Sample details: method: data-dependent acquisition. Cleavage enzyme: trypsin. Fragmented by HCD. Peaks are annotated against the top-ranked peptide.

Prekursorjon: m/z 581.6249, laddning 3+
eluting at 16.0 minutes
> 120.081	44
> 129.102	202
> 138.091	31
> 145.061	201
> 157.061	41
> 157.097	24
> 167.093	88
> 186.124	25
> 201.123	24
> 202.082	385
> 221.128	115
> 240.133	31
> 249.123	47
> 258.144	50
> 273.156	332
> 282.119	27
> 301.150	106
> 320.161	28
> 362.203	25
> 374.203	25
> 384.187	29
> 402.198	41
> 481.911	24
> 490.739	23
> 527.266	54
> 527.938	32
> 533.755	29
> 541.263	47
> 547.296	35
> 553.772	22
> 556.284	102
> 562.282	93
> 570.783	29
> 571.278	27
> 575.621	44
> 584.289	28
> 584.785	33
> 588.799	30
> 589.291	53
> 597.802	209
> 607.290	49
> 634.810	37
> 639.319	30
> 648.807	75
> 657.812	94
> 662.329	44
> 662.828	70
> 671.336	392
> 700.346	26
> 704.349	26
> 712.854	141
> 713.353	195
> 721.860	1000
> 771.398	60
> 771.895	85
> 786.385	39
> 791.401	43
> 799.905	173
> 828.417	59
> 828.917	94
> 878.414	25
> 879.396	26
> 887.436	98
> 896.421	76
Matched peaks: 138.091: y2++, 362.203: y3+, 556.284: y4+, 896.421: y7+, 562.282: y9++, 597.802: y10++, 671.336: y11++, 721.860: y12++, 771.398: y13++, 799.905: y14++, 828.417: y15++, 145.061: b2+, 202.082: b3+, 301.150: b4+, 402.198: b5+, 129.102: y1-H2O+, 258.144: y2-NH3+, 878.414: y7-H2O+, 879.396: y7-NH3+, 553.772: y9-NH3++, 588.799: y10-H2O++, 589.291: y10-NH3++, 662.329: y11-H2O++, 662.828: y11-NH3++, 712.854: y12-H2O++, 713.353: y12-NH3++, 384.187: b5-H2O+, 273.156: a4+, 374.203: a5+, 575.621: precursor-H2O+++, 157.097: internal GV, 201.123: internal VT, 221.128: internal TF-CO, 249.123: internal TF, 282.119: internal H(cam)S, 320.161: internal TFA, 120.081: F immonium, 771.895: y13++ isotope, 828.917: y15++ isotope
First choice: SGGVTFAARPQDH(cam)SQK (moderate)
Neutral mass: 1741.853 Da